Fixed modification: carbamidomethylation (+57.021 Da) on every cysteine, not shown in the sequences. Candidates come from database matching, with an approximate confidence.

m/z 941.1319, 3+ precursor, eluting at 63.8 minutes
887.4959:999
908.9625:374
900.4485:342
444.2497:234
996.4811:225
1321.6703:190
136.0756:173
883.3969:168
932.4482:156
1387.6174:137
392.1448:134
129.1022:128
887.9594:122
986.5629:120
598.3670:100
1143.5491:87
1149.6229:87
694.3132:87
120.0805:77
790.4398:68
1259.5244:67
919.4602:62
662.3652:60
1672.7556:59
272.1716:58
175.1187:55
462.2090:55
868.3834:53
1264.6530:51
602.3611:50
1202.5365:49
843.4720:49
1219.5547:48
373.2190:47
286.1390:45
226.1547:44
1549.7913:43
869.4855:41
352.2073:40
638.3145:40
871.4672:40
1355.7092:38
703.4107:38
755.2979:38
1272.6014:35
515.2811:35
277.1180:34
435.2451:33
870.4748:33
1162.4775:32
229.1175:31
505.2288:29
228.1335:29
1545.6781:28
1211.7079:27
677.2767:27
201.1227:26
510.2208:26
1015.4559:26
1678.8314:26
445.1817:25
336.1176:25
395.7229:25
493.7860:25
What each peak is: 175.1187 = y1, 272.1716 = y2, 373.2190 = y3, 602.3611 = y5, 703.4107 = y6, 352.2073 = y6^2, 790.4398 = y7, 395.7229 = y7^2, 887.4959 = y8, 444.2497 = y8^2, 986.5629 = y9, 493.7860 = y9^2, 1149.6229 = y10, 1264.6530 = y11, 1321.6703 = y12, 1549.7913 = y14, 1678.8314 = y15, 226.1547 = b2, 638.3145 = b6, 883.3969 = b8, 996.4811 = b9, 1143.5491 = b10, 1272.6014 = b11, 1387.6174 = b12, 694.3132 = b12^2, 1672.7556 = b15, 869.4855 = y8-H2O, 870.4748 = y8-NH3, 435.2451 = y8-H2O^2, 201.1227 = internal DI-CO, 228.1335 = internal NI, 229.1175 = internal DI, 277.1180 = internal FE, 286.1390 = internal DIG, 336.1176 = internal GDY, 392.1448 = internal FED, 505.2288 = internal IFED, 510.2208 = internal PPEAD, 515.2811 = internal PSTTK, 120.0805 = immonium F, 136.0756 = immonium Y
Possible peptides:
1. KPPEADMNIFEDIGDYVPSTTKTPR: secure
Calculated mass: 2820.3640 Da
Species: Homo sapiens
Residues the ladder does not order: K1-P2, P3-D6, M7-N8, T21-K22

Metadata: The sample was prepared from Homo sapiens. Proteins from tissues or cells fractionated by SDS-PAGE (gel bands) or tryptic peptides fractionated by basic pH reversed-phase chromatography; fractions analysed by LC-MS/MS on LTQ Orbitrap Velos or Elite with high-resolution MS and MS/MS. Sample details: clinical group: histologically normal; time: fetal; material: ovary; extract: basic reversed-phase peptide fractionation; method: basic reversed-phase fractionation, LTQ Orbitrap Elite; fraction: 22. Digestion: trypsin. MS2 fragmentation method: HCD.